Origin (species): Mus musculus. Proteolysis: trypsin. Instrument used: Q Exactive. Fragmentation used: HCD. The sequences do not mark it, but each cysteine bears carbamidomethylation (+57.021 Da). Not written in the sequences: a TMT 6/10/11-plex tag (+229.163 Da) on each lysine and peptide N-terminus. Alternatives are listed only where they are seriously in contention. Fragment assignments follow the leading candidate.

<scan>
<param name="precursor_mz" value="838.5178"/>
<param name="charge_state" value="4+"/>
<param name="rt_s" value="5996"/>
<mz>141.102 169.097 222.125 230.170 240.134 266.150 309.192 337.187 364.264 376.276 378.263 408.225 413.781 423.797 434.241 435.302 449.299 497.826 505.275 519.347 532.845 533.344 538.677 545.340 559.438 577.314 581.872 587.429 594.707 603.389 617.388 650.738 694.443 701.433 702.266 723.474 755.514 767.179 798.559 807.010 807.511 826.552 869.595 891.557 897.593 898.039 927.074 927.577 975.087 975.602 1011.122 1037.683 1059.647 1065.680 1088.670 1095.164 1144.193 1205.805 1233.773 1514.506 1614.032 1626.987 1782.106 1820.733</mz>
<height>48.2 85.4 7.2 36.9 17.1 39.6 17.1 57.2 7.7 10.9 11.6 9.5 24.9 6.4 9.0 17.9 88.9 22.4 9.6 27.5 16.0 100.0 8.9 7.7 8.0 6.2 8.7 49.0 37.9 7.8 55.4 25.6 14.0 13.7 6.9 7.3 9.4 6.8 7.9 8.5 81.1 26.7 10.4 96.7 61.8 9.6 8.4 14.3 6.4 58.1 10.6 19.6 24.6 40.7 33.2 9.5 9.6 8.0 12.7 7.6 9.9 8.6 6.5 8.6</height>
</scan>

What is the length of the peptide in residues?
23 amino acid residues.

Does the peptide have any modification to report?
No, none.

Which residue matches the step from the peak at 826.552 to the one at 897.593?
The distance between the peaks is 71.041, which fits the residue mass of alanine (A), 71.037.

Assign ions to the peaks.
[(376.276, "y1 +K"), (1088.670, "y5"), (723.474, "y6++ +K"), (807.511, "y8++ +PA"), (538.677, "y8+++"), (1782.106, "y10 +PA"), (891.557, "y10++"), (594.707, "y10+++"), (927.074, "y11++ +A"), (975.602, "y12++ +P"), (650.738, "y12+++"), (1011.122, "y13++ +A"), (1059.647, "y14++ +P"), (1095.164, "y15++ +A"), (587.429, "b1 +K"), (755.514, "b3 +PA"), (378.263, "b3++"), (826.552, "b4 +A"), (413.781, "b4++"), (897.593, "b5 +A"), (449.299, "b5++"), (497.826, "b6++ +P"), (1065.680, "b7 +A"), (533.344, "b7++"), (581.872, "b8++ +P"), (1233.773, "b9 +A"), (617.388, "b9++"), (701.433, "b11++ +PA"), (559.438, "a1"), (798.559, "a4"), (869.595, "a5"), (1037.683, "a7"), (141.102, "int(PA-CO)"), (169.097, "int(PA)"), (240.134, "int(PAA)"), (266.150, "int(PAP)"), (337.187, "int(APAP)"), (408.225, "int(PAAAP)"), (434.241, "int(PAPAP)"), (505.275, "int(PAPAPA)"), (694.443, "int(PAPAK)"), (230.170, "tag ion"), (927.577, "y11++ isotope")]

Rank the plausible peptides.
KPAAAPAPAPAPAPAPAKPKEEK
P(correct): 0.99

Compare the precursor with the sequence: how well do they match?
The expected m/z is 838.5189, making the error -1.3 ppm.